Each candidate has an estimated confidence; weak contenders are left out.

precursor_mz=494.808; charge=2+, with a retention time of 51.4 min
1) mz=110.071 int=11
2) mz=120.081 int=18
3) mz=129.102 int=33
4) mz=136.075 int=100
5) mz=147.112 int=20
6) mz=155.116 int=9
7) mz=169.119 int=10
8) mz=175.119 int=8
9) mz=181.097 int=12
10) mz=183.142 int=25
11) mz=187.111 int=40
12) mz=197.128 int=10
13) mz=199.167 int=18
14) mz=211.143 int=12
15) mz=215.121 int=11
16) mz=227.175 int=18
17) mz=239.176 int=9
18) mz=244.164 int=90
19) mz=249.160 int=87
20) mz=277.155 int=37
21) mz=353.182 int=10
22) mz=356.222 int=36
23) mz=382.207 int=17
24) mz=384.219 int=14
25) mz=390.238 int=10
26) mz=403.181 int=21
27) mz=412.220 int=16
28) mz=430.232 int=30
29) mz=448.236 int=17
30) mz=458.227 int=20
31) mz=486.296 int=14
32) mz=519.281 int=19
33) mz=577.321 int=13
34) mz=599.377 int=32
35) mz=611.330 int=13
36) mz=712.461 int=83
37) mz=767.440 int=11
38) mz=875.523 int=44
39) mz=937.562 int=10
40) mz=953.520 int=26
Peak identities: [(147.112, "y1 +K"), (244.164, "y2 +P"), (486.296, "y4 +EL"), (599.377, "y5 +L"), (712.461, "y6 +L"), (875.523, "y7 +Y"), (277.155, "b2 +IY"), (390.238, "b3 +L"), (129.102, "y1-H2O"), (249.160, "a2"), (211.143, "LP internal"), (227.175, "LL internal"), (519.281, "YLLE internal"), (136.075, "Y immonium")]
Possible identities:
- IYLLELPK (confidence 0.50)
- LYLLEIPK (confidence 0.50)
The sequence fits with Ile and with Leu.
Measured neutral mass: 987.601 Da

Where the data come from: For digestion, trypsin was used.